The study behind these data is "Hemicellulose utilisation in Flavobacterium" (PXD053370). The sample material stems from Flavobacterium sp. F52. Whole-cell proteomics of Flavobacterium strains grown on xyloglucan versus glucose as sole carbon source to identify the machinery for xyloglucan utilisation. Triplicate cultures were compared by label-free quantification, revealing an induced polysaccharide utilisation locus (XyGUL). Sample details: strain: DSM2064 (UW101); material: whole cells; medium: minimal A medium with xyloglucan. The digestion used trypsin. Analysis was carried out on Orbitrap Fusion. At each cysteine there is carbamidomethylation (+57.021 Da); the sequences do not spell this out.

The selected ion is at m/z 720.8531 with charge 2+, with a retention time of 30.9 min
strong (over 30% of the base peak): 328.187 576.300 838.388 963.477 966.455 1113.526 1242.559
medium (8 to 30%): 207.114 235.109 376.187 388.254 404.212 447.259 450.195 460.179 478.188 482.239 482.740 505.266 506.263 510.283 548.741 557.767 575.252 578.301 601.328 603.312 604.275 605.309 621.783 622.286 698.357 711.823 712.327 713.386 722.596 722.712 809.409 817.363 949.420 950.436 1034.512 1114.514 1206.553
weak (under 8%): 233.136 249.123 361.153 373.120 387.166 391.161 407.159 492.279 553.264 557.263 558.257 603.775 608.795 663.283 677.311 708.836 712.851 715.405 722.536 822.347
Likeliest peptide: VVEFQDFATEQK (0.99)
PTMs: none
Molecular formula: C65H97N15O22
Calculated monoisotopic mass: 1439.6933 Da
Precursor mass error: -1.1 ppm
Intensity explained: 41%
Backbone bonds with an ion: 7 of 11
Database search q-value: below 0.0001
Protein: Large ribosomal subunit protein uL3 (rplC, A0AAC9D4B3)
Stretches of unproven order: D6-F7, E10-K12
Interpreted peaks:
838.388 → y7
966.455 → y8
576.300 → y5
328.187 → b3
1242.559 → y10
1113.526 → y9
505.266 → y4
949.420 → y8-NH3
712.327 → precursor-NH3^2+
376.187 → VEF internal
622.286 → y10^2+ isotope
621.783 → y10^2+
603.312 → b5
548.741 → y9-NH3^2+
404.212 → y3
557.263 → y9^2+
391.161 → FQD internal
Another precursor seems to contribute: SFGDAPGGFSEELK (2+), giving b2 235.109, b4 407.159, y5 605.309, y9 963.477, y10 1034.512